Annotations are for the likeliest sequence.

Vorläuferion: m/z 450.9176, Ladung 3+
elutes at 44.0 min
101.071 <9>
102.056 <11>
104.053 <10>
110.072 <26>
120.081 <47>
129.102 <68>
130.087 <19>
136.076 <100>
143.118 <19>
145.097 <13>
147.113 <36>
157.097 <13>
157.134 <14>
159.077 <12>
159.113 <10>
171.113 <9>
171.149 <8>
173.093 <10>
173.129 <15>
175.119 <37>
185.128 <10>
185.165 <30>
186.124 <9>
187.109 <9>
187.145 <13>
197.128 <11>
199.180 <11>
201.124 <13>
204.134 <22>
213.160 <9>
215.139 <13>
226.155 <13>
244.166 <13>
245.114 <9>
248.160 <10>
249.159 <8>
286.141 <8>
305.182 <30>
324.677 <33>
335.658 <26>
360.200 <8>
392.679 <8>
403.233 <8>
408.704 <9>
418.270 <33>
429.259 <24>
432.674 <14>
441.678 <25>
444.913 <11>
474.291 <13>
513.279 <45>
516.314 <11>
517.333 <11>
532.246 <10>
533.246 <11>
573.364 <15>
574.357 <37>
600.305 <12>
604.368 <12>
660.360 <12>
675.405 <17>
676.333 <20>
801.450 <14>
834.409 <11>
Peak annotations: y1 +K 147.113, y2 +G 204.134, y3 +T 305.182, y4 +L 418.270, y5 +V 517.333, y6 +G 574.357, y7 +T 675.405, b4 513.279, b7 +YTG 834.409, y1-H2O 129.102, y1-NH3 130.087, y2-H2O 186.124, y2-NH3 187.109, y4-NH3++ 201.124, b7-H2O++ 408.704, precursor-H2O+++ 444.913, Imm-E 102.056, Imm-Y 136.076
Rank 1: IRNEYTGVLTGK (confidence 99%)
Chemical formula: C59H99N17O19
Error: +0.5 ppm
Cleavages seen: 8 of 11
Residues the ladder does not order: I1-E4

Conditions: The proteins had been digested by trypsin.